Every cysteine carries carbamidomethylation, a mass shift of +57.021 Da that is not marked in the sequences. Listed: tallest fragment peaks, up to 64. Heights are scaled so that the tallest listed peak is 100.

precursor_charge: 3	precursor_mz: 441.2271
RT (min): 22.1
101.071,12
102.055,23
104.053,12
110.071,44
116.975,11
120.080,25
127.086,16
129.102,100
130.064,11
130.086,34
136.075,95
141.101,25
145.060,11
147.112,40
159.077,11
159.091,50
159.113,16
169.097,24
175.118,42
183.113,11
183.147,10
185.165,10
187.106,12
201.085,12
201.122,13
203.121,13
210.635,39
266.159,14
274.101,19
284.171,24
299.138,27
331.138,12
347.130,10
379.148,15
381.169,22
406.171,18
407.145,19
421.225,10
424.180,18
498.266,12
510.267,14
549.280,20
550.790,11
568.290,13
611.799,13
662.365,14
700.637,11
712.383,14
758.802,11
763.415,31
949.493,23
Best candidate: VSGEWTIQHHK
Match confidence: secure
Alternative assignments: none in contention
Modified residues: none; Explained intensity: 48%; Cleavages seen: 9 of 10; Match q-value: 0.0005; Measured neutral mass: 1320.659 Da
Annotation:
imm Q	101.071
imm E	102.055
imm H	110.071
y1-H2O	129.102
y1-NH3	130.086
y1	147.112
imm W	159.091
a2	159.113
b2-H2O	169.097
b2	187.106
y2-H2O	266.159
int(SGE)	274.101
y2	284.171
y3	421.225
y4	549.280
y9++	568.290
y10++	611.799
y5	662.365
y6	763.415
y7	949.493

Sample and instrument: The digest was prepared with trypsin. Note that the instrument was Q Exactive HF-X.